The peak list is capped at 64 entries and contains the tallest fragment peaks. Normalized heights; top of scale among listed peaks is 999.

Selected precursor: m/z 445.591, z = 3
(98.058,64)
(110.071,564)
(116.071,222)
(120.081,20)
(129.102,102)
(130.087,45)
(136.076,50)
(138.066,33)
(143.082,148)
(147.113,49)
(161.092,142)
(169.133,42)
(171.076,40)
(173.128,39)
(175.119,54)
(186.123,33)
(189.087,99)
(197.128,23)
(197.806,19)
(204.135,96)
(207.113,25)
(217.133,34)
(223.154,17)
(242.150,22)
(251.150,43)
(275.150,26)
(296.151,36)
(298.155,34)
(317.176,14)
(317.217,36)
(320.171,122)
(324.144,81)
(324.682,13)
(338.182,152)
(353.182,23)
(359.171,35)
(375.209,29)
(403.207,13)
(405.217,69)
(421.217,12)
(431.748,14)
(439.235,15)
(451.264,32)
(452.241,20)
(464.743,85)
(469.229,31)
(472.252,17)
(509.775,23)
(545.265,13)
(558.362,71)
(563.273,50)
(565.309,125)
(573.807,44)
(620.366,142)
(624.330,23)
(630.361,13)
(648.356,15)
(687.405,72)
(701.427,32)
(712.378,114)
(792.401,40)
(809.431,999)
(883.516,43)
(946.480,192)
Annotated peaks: Imm-H = 110.071, y1-H2O = 129.102, y1-NH3 = 130.087, y1 = 147.113, y2-H2O = 186.123, y2 = 204.135, internal LGA = 242.150, b4²⁺ = 275.150, a2 = 296.151, y3 = 317.217, b2 = 324.144, b5²⁺ = 324.682, b3 = 452.241, b9²⁺ = 509.775, y6 = 558.362, a5 = 620.366, b5-H2O = 630.361, b5 = 648.356, y7 = 687.405, y9 = 883.516
Assignment: HWKPVELGALGK
Estimated probability: 99%
PTMs: none
Explained intensity: 30%
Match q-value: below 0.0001
Protein: Pyruvate decarboxylase (SMACR_04539, A0A8S8ZR47)
Residues: 213-224
Neutral mass: 1333.751 Da
Stretches of unproven order: H1-W2, L7-A9
Probably mixed in: STSLHPFNIYR [z=3] - y1 = 175.119, b2 = 189.087, y2 = 338.182, y3 = 451.264, y4 = 565.309, y5 = 712.378, y6 = 809.431

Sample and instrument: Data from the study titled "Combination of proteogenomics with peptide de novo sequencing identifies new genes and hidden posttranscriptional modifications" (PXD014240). The material is from Sordaria macrospora. The sample: strain: R19027 (wild type); genotype: wild type; genome: PRJNA391581; material: mycelium; time: 7 days; medium: BMM liquid medium; method: trypsin digestion, pH 8. The protease here was trypsin.